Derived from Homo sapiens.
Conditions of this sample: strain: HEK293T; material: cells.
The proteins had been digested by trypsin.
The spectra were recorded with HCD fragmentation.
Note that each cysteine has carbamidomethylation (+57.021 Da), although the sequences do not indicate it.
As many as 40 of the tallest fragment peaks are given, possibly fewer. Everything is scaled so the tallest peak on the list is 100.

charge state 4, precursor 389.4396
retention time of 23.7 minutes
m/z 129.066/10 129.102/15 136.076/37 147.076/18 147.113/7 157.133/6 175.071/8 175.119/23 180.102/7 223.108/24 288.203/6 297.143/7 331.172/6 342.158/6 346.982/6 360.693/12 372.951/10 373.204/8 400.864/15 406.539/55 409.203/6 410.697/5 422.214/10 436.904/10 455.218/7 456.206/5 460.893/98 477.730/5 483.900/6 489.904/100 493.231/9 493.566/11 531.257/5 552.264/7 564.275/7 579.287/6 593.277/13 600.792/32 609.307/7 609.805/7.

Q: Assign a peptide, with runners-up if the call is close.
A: SSYPERDRYPER, probability 98%

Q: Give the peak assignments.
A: {"489.904": "y(11)³⁺", "460.893": "y(10)³⁺", "406.539": "y(9)³⁺", "136.076": "imm. Y", "600.792": "y(9)-NH3²⁺", "175.119": "y(1)", "147.076": "a(2)", "360.693": "y(5)²⁺", "175.071": "b(2)", "609.307": "y(9)²⁺", "609.805": "y(9)²⁺ M+1", "564.275": "y(4)", "552.264": "y(8)-NH3²⁺", "409.203": "y(6)-H2O²⁺", "331.172": "y(7)³⁺"}

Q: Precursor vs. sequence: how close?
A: Calculated m/z 389.4378 implies an error of +4.5 ppm.

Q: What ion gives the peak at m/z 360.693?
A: The ion y(5)²⁺ gives the peak at m/z 360.693; it corresponds to the last 5 residues (RYPER), charge 2+.

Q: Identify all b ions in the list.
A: b2.

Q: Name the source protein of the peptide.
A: Zinc finger CCCH domain-containing protein 13 (ZC3H13, Q5T200), residues 600 to 611.